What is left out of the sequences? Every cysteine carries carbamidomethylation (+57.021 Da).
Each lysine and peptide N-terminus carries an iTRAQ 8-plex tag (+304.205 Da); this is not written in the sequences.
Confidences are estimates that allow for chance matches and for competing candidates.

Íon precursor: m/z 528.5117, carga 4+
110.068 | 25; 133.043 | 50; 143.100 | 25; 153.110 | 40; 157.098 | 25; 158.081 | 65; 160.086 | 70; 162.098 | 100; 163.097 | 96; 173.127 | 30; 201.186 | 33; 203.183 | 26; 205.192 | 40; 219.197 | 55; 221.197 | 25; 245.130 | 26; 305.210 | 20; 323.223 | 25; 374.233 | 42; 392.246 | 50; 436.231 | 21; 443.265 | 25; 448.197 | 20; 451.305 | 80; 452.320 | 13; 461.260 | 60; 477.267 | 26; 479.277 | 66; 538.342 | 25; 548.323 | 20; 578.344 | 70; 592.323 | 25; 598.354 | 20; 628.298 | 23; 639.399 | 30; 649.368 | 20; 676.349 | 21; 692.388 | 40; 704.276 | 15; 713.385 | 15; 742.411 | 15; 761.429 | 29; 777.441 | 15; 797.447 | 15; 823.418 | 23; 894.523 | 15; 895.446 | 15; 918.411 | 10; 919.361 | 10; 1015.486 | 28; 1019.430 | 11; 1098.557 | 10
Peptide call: SSVNCPFSSQDM[Oxidation]K
Confidence: confident
Lower-ranked matches: none in contention
Backbone bonds with an ion: 6 of 12 | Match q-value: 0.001
Peaks accounted for: 133.04 immonium C(cam); 392.25 b1; 461.26 b2-18; 479.28 b2; 578.34 b3; 598.35 y2; 692.39 b4; 713.39 y3; 777.44 y4-64; 823.42 y4-18

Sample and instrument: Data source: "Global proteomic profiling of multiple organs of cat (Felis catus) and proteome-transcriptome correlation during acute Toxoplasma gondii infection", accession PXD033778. The biological source of the sample is Felis catus. Recorded for this sample: time: 7 days post-infection. Proteins were digested with trypsin. MS/MS acquired on TripleTOF 5600.